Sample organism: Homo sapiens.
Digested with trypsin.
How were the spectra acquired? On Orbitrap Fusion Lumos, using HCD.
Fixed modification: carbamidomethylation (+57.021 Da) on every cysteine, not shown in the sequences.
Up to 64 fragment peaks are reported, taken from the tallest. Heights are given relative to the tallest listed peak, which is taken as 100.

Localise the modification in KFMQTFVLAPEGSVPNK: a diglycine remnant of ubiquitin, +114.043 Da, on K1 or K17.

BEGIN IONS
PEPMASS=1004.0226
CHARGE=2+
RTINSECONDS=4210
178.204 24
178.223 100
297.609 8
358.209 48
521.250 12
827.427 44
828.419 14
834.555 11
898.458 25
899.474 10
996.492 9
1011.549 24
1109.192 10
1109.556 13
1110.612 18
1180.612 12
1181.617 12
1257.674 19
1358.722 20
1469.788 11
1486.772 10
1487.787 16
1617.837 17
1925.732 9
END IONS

K1, not K17, is consistent with y(3) at 358.209, y(8) at 827.427 and y(9) at 898.458. With the modification at K1, the peptide reads K[GG]FMQTFVLAPEGSVPNK.

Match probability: 0.99
What each peak is: y(3) = 358.209, b(3) = 521.250, y(8) = 827.427, y(9) = 898.458, b(7) = 996.492, y(10) = 1011.549, y(11) = 1110.612, b(9) = 1180.612, b(9) isotope = 1181.617, y(12) = 1257.674, y(13) = 1358.722, y(14) = 1486.772, y(14) isotope = 1487.787, y(15) = 1617.837